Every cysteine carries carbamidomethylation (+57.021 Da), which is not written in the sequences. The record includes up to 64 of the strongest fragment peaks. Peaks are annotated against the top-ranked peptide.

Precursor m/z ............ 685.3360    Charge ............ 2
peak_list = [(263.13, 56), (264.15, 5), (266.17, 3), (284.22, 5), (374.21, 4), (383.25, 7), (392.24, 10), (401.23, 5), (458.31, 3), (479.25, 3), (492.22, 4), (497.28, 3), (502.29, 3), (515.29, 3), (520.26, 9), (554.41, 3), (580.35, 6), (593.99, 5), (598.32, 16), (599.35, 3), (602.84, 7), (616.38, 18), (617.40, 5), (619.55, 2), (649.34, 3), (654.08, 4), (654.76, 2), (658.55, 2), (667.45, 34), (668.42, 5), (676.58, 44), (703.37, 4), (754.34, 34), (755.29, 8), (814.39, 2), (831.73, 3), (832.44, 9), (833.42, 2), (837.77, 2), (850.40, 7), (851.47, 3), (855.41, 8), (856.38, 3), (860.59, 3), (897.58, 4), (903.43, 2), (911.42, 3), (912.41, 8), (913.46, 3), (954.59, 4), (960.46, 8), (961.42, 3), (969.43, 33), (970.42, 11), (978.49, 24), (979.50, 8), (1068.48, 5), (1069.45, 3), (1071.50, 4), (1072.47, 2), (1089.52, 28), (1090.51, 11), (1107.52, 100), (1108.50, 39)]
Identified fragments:
y2	263.13
b3-H2O	284.22
y3-H2O	374.21
b4-H2O	383.25
y3	392.24
b4	401.23
b5	458.31
b6-H2O	497.28
y4-H2O	502.29
b6	515.29
y4	520.26
b7-H2O	598.32
b7-H2O isotope	599.35
b7	616.38
b7 isotope	617.40
y5-H2O	649.34
y5	667.45
y5 isotope	668.42
prec-H2O++	676.58
b8	703.37
y6	754.34
y6 isotope	755.29
b9-H2O	832.44
b9-H2O isotope	833.42
b9	850.40
b9 isotope	851.47
y7	855.41
y7 isotope	856.38
y8	912.41
y8 isotope	913.46
b10-H2O	960.46
y9	969.43
y9 isotope	970.42
b10	978.49
b10 isotope	979.50
y10	1068.48
y10 isotope	1069.45
b11-H2O	1089.52
b11	1107.52
b11 isotope	1108.50
Best candidate: VTTVGGTSFQEPF
Match confidence: 0.99
Runners-up: none close
Modifications: none
Molecular formula: C62H92N14O21

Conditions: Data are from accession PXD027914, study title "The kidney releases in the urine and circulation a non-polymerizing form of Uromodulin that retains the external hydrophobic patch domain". Sample: Homo sapiens. The sample: method: Orbitrap Fusion Lumos, chymotrypsin digest, CID. Proteins were digested with chymotrypsin. The fragmentation method was CID. Fragment masses are of low resolution, good to about 0.5 m/z.